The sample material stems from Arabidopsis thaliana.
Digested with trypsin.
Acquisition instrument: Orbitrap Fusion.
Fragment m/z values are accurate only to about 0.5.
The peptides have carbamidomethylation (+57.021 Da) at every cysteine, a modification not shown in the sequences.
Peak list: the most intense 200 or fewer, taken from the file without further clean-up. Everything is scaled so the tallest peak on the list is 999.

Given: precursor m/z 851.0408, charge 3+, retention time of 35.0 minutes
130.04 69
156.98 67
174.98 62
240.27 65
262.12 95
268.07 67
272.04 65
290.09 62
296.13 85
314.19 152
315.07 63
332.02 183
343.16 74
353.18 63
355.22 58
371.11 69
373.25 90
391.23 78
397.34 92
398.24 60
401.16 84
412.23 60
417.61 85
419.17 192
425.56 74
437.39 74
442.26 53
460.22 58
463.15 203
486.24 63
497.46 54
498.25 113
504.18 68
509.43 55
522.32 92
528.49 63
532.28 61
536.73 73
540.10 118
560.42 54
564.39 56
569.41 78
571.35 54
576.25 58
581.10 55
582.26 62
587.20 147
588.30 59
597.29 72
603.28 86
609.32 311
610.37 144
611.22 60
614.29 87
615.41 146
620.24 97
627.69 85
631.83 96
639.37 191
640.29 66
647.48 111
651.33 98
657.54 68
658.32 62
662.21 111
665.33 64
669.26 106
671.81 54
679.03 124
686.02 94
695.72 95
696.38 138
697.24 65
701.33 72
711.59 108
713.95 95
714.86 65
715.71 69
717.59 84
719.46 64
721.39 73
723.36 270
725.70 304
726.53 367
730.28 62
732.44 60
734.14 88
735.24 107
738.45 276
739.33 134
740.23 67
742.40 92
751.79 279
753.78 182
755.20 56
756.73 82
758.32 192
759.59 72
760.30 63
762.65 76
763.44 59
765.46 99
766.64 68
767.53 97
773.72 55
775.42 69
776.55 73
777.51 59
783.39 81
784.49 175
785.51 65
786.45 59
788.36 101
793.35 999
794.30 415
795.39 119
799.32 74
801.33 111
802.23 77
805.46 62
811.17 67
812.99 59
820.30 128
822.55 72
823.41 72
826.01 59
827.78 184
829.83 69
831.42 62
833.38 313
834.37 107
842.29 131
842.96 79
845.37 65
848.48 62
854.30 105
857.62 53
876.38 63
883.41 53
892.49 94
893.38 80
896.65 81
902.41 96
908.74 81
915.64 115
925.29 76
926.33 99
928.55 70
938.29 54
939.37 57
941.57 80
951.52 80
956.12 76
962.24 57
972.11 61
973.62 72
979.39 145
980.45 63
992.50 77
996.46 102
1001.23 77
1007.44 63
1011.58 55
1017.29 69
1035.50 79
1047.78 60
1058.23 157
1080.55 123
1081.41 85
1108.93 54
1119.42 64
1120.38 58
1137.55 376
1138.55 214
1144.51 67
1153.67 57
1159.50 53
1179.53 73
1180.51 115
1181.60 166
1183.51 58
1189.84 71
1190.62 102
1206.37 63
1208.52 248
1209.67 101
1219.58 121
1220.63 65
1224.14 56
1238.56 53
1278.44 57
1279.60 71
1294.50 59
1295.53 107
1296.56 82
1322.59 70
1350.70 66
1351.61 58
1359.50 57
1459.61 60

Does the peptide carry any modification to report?
Yes. Modification entry: acetylation on the N-terminus.

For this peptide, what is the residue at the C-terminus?
K, that is, lysine.

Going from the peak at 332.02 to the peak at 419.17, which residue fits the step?
Taking the difference yields 87.15, in agreement with serine (S), residue mass 87.03.

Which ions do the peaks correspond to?
262.12 → y2 +DK
609.32 → y5 +PSY
696.38 → y6 +S
793.35 → y7 +P
397.34 → y7^2+
892.49 → y8 +V
979.39 → y9 +S
1080.55 → y10 +T
1137.55 → y11 +G
1208.52 → y12 +A
1279.60 → y13 +A
1350.70 → y14 +A
833.38 → y17^2+ +GEQ
332.02 → b3 +[+42.0106]-SSD
419.17 → b4 +S
587.20 → b6 +PA
401.16 → b4-H2O
926.33 → b11-H2O
627.69 → b14-H2O^2+
588.30 → b6 iso1
610.37 → y5 iso1
794.30 → y7 iso1
980.45 → y9 iso1
1081.41 → y10 iso1
1138.55 → y11 iso1
1209.67 → y12 iso1
1351.61 → y14 iso1

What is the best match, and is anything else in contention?
[+42.0106]-SSDSPAAGDGGEQAAAGTSVPSPSYDK [very strong, 99%]

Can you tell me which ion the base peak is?
Peak m/z 793.35 -> y7: the last 7 residues (PSPSYDK), charge 1+.

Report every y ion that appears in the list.
y2, y5, y6, y7, y8, y9, y10, y11, y12, y13, y14 and y17.

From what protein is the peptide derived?
Serine/threonine-protein kinase VIK (VIK, Q9XI87), residues 2 to 28.

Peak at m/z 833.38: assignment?
m/z 833.38 = y17^2+; the last 17 residues (GEQAAAGTSVPSPSYDK), charge 2+.